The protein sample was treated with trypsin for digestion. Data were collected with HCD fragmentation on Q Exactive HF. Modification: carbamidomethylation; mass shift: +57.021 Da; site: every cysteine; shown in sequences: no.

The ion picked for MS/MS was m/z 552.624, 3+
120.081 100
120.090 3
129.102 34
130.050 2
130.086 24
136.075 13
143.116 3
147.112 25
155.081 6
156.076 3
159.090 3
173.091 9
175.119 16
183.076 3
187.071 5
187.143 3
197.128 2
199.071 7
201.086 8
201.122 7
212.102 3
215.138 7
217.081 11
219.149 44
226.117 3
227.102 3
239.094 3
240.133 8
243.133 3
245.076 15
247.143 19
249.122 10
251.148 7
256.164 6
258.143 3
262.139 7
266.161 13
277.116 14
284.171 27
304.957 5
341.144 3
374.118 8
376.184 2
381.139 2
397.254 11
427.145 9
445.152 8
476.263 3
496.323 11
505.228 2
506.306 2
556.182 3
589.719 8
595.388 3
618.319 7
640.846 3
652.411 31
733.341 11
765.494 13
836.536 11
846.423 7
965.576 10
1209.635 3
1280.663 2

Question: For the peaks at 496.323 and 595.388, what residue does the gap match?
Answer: The step is 99.065; valine (V) has residue mass 99.068 and matches it.

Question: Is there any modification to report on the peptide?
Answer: Yes, the peptide bears deamidation on N5.

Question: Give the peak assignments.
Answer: y1 (147.112) | y2 (284.171) | y3 (397.254) | y4 (496.323) | y5 (595.388) | y6 (652.411) | y7 (765.494) | y8 (836.536) | y9 (965.576) | y11 (1209.635) | y12 (1280.663) | y12++ (640.846) | b2 (247.143) | b3 (376.184) | y1-H2O (129.102) | y1-NH3 (130.086) | y2-H2O (266.161) | a2 (219.149) | internal EA-CO (173.091) | internal EA-H2O (183.076) | internal AN[Deamidated] (187.071) | internal EA (201.086) | internal N[Deamidated]E-CO (217.081) | internal N[Deamidated]E (245.076) | internal FE-CO (249.122) | internal LH (251.148) | internal GVV (256.164) | internal FE (277.116) | internal N[Deamidated]EE (374.118) | internal EAN[Deamidated]E (445.152) | Imm-F (120.081)

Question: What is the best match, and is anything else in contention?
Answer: {"VFEAN[Deamidated]EEALGVVLHK": "very likely"}

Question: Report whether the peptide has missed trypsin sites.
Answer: It has none.

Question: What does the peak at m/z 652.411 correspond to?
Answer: m/z 652.411, ion y6, the last 6 residues (GVVLHK), charge 1+.